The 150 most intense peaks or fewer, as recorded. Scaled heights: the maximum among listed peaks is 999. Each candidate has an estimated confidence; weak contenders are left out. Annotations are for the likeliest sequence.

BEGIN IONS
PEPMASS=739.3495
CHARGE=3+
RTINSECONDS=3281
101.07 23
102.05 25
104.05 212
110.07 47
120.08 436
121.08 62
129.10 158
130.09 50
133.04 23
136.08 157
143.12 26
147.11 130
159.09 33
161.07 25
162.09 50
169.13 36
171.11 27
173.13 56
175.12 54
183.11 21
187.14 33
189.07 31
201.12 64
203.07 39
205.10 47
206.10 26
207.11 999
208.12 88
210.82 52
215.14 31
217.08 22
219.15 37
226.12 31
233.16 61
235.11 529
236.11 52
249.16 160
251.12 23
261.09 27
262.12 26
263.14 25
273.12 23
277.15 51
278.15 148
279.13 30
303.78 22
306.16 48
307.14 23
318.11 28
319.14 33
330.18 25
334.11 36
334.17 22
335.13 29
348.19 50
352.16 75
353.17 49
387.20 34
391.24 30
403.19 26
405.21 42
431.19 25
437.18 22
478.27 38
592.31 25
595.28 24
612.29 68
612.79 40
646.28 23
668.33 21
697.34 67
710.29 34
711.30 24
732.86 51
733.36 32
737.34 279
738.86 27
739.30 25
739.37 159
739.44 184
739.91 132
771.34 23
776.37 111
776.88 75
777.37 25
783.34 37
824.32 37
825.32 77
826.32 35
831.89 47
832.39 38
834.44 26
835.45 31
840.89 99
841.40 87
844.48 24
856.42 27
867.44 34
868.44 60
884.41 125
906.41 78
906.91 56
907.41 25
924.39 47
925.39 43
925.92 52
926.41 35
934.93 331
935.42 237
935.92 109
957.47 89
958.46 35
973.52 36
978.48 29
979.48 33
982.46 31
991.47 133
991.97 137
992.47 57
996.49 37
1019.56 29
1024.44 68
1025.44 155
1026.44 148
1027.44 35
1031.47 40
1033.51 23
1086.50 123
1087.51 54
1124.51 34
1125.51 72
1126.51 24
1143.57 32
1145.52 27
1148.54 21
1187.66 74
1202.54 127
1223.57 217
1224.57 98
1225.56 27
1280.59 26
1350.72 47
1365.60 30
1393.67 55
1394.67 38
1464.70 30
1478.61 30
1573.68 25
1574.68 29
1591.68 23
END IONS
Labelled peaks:
* 102.05 = imm E
* 104.05 = imm M
* 110.07 = imm H
* 120.08 = imm F
* 121.08 = imm F isotope
* 129.10 = y1-H2O
* 130.09 = y1-NH3
* 136.08 = imm Y
* 143.12 = int. LG-CO
* 147.11 = y1
* 161.07 = int. GM-CO
* 171.11 = int. LG
* 173.13 = int. SI-CO
* 183.11 = int. SI-H2O
* 189.07 = int. GM
* 201.12 = int. SI
* 207.11 = a2
* 208.12 = a2 isotope
* 217.08 = int. ES
* 235.11 = b2
* 236.11 = b2 isotope
* 261.09 = int. ME
* 278.15 = y2
* 318.11 = int. GME
* 330.18 = b3-H2O
* 348.19 = b3
* 387.20 = b4-H2O
* 391.24 = y3
* 405.21 = b4
* 431.19 = int. LGME
* 478.27 = y4
* 592.31 = y5
* 612.29 = y10++
* 612.79 = y10++ isotope
* 697.34 = y12++
* 732.86 = y13++
* 733.36 = y13++ isotope
* 776.37 = y14++
* 776.88 = y14++ isotope
* 777.37 = y14++ 2nd isotope
* 831.89 = y15-H2O++
* 832.39 = y15-H2O++ isotope
* 840.89 = y15++
* 841.40 = y15++ isotope
* 856.42 = y7
* 906.41 = y16++
* 906.91 = y16++ isotope
* 907.41 = y16++ 2nd isotope
* 925.92 = y17-H2O++
* 926.41 = y17-H2O++ isotope
* 934.93 = y17++
* 935.42 = y17++ isotope
* 935.92 = y17++ 2nd isotope
* 957.47 = y8
* 958.46 = y8 isotope
* 982.46 = y18-H2O++
* 991.47 = y18++
* 991.97 = y18++ isotope
* 992.47 = y18++ 2nd isotope
* 1086.50 = y9
* 1087.51 = y9 isotope
* 1223.57 = y10
* 1224.57 = y10 isotope
* 1225.56 = y10 2nd isotope
* 1393.67 = y12
* 1394.67 = y12 isotope
* 1464.70 = y13
Candidate sequences:
* SFLGMESAGIHETTYNSIMK (99%)
Mods: none
Theoretical neutral mass: 2215.0289 Da
Precursor mass error: -1.0 ppm
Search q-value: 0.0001
Protein match: Actin, cytoplasmic-like (LOC116305986, A0A6P8IXP3)
Protein positions: 266-285
Precursor neutral mass: 2215.027 Da
Order taken from the database: S1-F2, G9-I10, T14-Y15

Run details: Material from Actinia fragacea was analysed. Protein digestion was performed with trypsin. Acquired on Q Exactive HF with HCD.